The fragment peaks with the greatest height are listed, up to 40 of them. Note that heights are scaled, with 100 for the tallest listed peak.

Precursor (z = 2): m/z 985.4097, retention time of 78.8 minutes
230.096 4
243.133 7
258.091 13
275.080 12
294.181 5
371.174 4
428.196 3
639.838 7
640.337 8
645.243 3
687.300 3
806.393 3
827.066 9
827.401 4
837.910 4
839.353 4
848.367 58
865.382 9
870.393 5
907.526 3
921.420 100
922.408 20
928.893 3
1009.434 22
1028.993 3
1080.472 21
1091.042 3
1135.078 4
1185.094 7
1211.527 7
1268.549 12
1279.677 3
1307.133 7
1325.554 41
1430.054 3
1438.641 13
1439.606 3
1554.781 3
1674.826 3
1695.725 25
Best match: NC(+57.02)PC(+57.02)LGGMASGPC(+57.02)GEQFK
Confidence in the match: 0.99
Calculated mass: 1968.7951 Da
Explained intensity: 58%
Protein match: Mitochondrial intermembrane space import and assembly protein 40 (CHCHD4, Q8N4Q1)
Species: Homo sapiens
Neutral mass: 1968.805 Da
Stretches of unproven order: N1-C2, P3-C4, P12-Q16, F17-K18
Interpreted peaks: [(294.181, "y2"), (865.382, "y7"), (922.408, "y8"), (1009.434, "y9"), (1080.472, "y10"), (1211.527, "y11"), (1268.549, "y12"), (1325.554, "y13"), (1438.641, "y14"), (1695.725, "y16"), (848.367, "y16^2"), (275.080, "b2"), (645.243, "b5"), (839.353, "y16-18^2"), (230.096, "int(C(+57.02)P-28)"), (258.091, "int(C(+57.02)P)"), (371.174, "int(PC(+57.02)L)"), (428.196, "int(PC(+57.02)LG)")]

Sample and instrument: The sample was sourced from Homo sapiens. Conditions of this sample: run type: fraction series; material: cell lysate tryptic digest; method: 2D SCX-RP UHPLC-MS/MS, long gradients; fraction: SCX 20 mM salt step. Peptide fragmentation: HCD.